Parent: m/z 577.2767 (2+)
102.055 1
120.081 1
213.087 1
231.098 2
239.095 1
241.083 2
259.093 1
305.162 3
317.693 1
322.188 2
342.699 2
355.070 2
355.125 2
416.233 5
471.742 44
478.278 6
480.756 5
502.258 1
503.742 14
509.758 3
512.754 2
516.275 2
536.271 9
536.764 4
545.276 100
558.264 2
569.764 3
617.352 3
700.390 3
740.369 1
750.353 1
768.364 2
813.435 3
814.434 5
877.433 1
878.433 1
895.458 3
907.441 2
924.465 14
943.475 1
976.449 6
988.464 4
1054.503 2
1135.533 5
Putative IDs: {"EENM(ox)RGVRF": "99%"}
Modified residues: oxidation on M4
Formula: C47H76N16O16S
Calculated monoisotopic mass: 1152.5346 Da
Error: +3.7 ppm
Bonds covered: 6 of 8
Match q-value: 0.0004
Protein: Elongation factor 2 (EEF2, P13639)
Species: Homo sapiens
Precursor neutral mass: 1152.539 Da
Fragment annotation:
- a1, 102.06
- immonium F, 120.08
- a2, 231.10
- b2-H2O, 241.08
- b2, 259.09
- y2-NH3, 305.16
- y5²⁺, 317.69
- y2, 322.19
- b3-H2O, 355.13
- y4, 478.28
- y8-CH4SO²⁺, 480.76
- y8²⁺, 512.75
- precursor-CH4SO²⁺, 545.28
- y5-NH3, 617.35
- b7-CH4SO, 768.36
- y7-NH3, 878.43
- y7, 895.46
- b8-CH4SO, 924.47
- b8, 988.46

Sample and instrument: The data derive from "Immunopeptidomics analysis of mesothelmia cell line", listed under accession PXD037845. Material from Homo sapiens was analysed. The experiment did not involve protease digestion of the sample. Spectrometer: Orbitrap Fusion.